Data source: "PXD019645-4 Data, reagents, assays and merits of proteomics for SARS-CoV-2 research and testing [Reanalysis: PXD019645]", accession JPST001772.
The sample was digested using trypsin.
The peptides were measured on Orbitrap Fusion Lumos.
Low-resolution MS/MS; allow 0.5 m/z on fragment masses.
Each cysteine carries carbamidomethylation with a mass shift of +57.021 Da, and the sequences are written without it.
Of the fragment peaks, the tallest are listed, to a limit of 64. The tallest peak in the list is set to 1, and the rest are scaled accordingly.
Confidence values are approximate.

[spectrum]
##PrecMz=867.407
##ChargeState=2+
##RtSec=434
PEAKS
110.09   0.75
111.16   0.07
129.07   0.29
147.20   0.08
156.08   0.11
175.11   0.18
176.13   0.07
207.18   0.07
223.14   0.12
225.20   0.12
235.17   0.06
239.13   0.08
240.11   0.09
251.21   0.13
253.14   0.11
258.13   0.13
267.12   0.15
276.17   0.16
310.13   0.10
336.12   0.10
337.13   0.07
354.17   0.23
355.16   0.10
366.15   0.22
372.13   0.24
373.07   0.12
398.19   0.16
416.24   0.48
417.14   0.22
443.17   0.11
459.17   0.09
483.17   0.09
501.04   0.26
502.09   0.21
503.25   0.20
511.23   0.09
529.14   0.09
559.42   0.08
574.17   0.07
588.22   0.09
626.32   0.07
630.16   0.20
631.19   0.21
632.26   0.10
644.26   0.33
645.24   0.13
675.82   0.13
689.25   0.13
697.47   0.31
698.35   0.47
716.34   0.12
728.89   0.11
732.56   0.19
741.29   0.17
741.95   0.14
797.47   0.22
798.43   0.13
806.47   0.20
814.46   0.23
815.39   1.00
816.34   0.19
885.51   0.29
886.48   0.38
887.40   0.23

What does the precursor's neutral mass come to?
With 1.00728 as the proton mass, (m/z − 1.00728) × 2 = 1732.799 Da.

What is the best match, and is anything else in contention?
YDHLDPTEMEKVEK (0.99)

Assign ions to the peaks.
147.20  y1
276.17  y2
416.24  b3
529.14  b4
644.26  b5
741.29  b6
129.07  y1-H2O
258.13  y2-H2O
398.19  b3-H2O
511.23  b4-H2O
626.32  b5-H2O
251.21  a2
110.09  Imm-H
645.24  b5 M+1

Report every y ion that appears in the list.
y1 and y2.

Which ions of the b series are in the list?
b3, b4, b5 and b6.